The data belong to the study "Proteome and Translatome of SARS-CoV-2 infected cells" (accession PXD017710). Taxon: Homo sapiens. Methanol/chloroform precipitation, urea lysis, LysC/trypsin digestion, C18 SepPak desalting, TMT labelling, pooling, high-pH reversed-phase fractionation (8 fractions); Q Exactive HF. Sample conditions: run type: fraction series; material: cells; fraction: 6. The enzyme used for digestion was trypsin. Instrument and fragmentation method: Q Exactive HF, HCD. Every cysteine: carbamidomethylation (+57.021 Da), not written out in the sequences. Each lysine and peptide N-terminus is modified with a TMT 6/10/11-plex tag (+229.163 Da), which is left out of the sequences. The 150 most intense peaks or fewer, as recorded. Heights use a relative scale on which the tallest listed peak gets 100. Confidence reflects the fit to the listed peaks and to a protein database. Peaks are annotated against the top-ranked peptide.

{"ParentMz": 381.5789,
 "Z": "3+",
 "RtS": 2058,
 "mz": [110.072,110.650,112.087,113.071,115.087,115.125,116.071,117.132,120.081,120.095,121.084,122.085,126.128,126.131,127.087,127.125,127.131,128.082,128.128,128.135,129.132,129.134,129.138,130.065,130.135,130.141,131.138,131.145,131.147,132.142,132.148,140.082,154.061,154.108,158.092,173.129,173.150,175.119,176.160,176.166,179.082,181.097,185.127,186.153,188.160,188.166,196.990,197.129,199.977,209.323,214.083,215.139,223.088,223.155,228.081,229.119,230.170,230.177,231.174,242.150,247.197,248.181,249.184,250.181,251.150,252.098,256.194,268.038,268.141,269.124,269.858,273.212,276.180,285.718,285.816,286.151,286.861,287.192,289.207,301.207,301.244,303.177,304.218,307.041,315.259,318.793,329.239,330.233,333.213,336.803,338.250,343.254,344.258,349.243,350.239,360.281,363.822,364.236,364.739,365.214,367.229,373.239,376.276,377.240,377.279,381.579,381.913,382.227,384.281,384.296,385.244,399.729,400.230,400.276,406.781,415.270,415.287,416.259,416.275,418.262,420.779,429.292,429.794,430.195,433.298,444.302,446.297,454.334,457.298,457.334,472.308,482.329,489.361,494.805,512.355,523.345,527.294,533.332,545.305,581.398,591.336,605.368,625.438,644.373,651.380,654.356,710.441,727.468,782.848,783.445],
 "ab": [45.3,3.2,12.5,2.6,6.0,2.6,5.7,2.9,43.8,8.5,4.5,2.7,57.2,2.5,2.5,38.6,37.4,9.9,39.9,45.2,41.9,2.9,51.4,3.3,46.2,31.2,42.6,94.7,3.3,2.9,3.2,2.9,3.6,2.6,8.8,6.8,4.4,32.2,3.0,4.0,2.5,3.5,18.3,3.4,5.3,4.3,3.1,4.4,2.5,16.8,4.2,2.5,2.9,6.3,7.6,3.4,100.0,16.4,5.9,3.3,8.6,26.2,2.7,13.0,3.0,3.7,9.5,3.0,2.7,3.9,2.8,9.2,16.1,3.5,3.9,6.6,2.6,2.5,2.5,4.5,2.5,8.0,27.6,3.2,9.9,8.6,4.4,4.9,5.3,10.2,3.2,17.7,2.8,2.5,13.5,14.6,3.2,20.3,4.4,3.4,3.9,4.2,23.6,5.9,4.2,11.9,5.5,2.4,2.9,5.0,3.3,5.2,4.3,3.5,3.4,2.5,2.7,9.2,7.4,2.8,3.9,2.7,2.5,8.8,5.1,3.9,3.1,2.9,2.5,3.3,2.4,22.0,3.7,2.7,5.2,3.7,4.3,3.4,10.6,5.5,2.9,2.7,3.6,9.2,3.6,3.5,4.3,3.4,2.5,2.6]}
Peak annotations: 230.170 cleaved tag; 131.145 tag reporter; 126.128 tag reporter; 129.138 tag reporter; 130.135 tag reporter; 128.135 tag reporter; 131.138 tag reporter; 129.132 tag reporter; 128.128 tag reporter; 127.125 tag reporter; 127.131 tag reporter; 175.119 y1; 130.141 tag reporter; 482.329 b2-17; 364.236 b4^2; 343.254 b1; 250.181 b2^2; 112.087 Imm-R-17; 381.579 precursor^3; 545.305 y4; 315.259 a1; 644.373 y5; 416.259 y3; 158.092 y1-17; 303.177 y2; 286.151 y2-17; 231.174 cleaved tag 13C; 581.398 b3-17; 381.913 precursor^3 13C; 364.739 b4^2 13C; 527.294 y4-18; 710.441 b4-17; 420.779 b5^2; 727.468 b4; 131.147 tag reporter; 132.148 tag reporter 13C; 129.134 tag reporter; 132.142 tag reporter 13C; 344.258 b1 13C; 783.445 y6-17; 126.131 tag reporter
Peptide call: LRVELQR (confident, 99%)
Modified residues: only the fixed ones; Elemental formula: C47[13C]4H92N15[15N]O13; Precursor mass error: +1.3 ppm; Neutral mass: 1141.715 Da; Stretches of unproven order: none